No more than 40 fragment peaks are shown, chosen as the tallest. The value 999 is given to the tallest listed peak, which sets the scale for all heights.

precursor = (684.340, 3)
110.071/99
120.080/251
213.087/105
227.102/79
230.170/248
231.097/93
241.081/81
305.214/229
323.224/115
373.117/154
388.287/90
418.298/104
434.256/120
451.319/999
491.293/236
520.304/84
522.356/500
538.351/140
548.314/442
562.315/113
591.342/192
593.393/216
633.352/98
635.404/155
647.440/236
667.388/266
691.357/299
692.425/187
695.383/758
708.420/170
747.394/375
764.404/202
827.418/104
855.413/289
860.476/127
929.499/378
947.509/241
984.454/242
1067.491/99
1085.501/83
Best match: [TMTpro]-WGFC[Carbamidomethyl]ETEEDAAK[TMTpro]
Confidence: 0.99
Other contenders: nothing close
Mods: a TMTpro tag on the N-terminus, carbamidomethylation on C4 and a TMTpro tag on K12
Elemental formula: C78[13C]14H137N17[15N]4O29S
Bond coverage: 10 of 11
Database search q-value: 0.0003
Taxon: Mus musculus
Measured neutral mass: 2049.998 Da
Annotated peaks: y1 (451.319), b3 (695.383), y2 (522.356), b2 (548.314), b4 (855.413), a3 (667.388), imm(F) (120.080), b5 (984.454), b1 (491.293), intact tag (305.214), y3 (593.393), y4 (708.420), internal ET-H2O (213.087), a4 (827.418), b6-H2O (1067.491), internal ET (231.097), b6 (1085.501)

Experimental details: The sample was prepared from Mus musculus. The sample: material: chondrocytes; extract: total protein (unenriched); fraction: 01. Protease: trypsin. Instrument for these spectra: Orbitrap Fusion Lumos.